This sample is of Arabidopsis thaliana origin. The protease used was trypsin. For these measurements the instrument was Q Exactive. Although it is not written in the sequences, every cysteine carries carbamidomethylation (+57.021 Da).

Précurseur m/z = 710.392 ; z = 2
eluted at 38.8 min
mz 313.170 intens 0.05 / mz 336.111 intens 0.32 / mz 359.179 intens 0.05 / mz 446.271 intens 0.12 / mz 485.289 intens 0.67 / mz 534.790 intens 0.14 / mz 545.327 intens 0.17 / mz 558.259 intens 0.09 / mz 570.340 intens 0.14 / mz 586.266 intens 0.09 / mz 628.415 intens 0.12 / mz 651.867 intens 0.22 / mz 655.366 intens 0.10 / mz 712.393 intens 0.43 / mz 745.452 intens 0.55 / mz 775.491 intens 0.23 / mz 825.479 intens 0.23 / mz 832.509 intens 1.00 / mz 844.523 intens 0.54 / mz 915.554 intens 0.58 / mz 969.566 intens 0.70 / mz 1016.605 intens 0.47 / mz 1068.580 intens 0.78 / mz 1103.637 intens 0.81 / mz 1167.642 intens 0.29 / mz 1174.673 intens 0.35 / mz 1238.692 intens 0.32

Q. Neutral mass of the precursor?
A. It comes to 1418.769 Da, via (m/z − 1.00728) × 2.

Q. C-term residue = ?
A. That is lysine (K).

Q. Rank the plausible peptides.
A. SSAASTAVSIVDAIK (near certain, 99%)

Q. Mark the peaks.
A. 1103.637 -> y11+, 915.554 -> y9+, 745.452 -> y7+, 844.523 -> y8+, 1016.605 -> y10+, 1174.673 -> y12+, 545.327 -> y5+, 558.259 -> b7-H2O+